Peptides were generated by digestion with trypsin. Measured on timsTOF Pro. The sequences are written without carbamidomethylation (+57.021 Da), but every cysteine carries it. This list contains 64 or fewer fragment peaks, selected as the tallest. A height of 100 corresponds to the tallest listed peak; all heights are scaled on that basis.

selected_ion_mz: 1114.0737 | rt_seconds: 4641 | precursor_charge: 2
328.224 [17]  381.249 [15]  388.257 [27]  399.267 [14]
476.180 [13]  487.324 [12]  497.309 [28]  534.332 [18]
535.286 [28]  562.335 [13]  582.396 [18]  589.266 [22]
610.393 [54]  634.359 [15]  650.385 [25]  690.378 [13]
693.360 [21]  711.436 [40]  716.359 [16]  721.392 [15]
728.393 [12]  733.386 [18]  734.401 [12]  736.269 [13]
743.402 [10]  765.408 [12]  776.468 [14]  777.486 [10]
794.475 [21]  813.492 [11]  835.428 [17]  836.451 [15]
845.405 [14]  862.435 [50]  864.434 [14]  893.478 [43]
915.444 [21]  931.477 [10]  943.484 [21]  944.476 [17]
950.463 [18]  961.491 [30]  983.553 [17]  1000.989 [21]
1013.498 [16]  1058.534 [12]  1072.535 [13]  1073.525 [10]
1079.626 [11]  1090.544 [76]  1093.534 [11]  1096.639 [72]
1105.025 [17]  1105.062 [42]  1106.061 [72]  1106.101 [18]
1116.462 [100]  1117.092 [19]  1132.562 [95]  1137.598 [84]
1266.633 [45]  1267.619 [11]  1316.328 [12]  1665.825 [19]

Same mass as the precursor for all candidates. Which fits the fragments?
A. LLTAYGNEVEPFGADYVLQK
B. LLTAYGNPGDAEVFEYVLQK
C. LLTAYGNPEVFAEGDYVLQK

Candidate A, LLTAYGNEVEPFGADYVLQK.

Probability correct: 0.99
Identified fragments:
* 328.224 = b3
* 381.249 = b4-18
* 388.257 = y3
* 399.267 = b4
* 487.324 = y4
* 650.385 = y5
* 716.359 = b7-17
* 733.386 = b7
* 765.408 = y6
* 836.451 = y7
* 845.405 = b8-17
* 862.435 = b8
* 893.478 = y8
* 943.484 = b9-18
* 944.476 = b9-17
* 950.463 = y17^2+
* 961.491 = b9
* 1000.989 = y18^2+
* 1072.535 = b10-18
* 1073.525 = b10-17
* 1090.544 = b10
* 1105.062 = precursor-18^2+
* 1137.598 = y10
* 1266.633 = y11
* 1665.825 = y15